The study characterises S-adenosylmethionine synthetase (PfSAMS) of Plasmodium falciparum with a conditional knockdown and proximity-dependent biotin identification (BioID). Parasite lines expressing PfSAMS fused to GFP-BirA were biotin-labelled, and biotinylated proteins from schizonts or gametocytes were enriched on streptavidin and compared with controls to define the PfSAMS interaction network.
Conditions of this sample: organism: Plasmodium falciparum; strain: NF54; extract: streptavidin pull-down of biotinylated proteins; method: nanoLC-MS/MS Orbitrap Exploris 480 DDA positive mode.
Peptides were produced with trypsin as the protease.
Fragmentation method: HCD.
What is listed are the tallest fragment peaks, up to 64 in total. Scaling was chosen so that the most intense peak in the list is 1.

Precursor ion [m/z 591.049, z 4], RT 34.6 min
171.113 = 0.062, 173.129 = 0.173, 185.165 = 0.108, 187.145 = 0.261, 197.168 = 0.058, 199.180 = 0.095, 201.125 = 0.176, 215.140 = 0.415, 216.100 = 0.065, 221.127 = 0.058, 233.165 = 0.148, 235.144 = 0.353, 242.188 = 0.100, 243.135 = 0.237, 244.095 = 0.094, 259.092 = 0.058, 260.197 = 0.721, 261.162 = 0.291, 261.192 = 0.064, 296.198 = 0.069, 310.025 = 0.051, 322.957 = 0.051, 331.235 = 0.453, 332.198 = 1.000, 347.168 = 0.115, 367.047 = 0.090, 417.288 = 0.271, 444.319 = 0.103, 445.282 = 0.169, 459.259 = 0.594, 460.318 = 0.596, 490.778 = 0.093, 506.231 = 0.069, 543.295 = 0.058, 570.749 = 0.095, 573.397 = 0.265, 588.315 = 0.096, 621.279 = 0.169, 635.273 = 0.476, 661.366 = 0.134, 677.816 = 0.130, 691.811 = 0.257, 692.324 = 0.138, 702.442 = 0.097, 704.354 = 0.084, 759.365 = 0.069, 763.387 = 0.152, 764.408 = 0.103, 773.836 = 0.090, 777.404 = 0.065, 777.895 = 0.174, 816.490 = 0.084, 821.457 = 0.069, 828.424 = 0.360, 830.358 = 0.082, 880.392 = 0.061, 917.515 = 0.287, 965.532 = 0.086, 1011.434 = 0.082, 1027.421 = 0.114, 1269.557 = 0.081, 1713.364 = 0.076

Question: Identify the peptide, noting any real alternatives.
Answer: IEC[+57.0215]DDKIHEEIYNEISLLK
Confidence: secure, 99%

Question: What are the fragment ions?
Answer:
* 187.145 = y3^2
* 215.140 = a2
* 242.188 = y2-18
* 243.135 = b2
* 260.197 = y2
* 460.318 = y4
* 506.231 = b8^2
* 570.749 = b9^2
* 573.397 = y5
* 635.273 = b10^2
* 691.811 = b11^2
* 702.442 = y6
* 816.490 = y7
* 830.358 = b13^2
* 1269.557 = b10

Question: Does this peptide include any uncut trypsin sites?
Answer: The chain stayed uncut after K6, which makes 1.

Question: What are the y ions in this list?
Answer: y2, y3, y4, y5, y6 and y7.

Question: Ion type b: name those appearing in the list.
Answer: b2, b8, b9, b10, b11 and b13.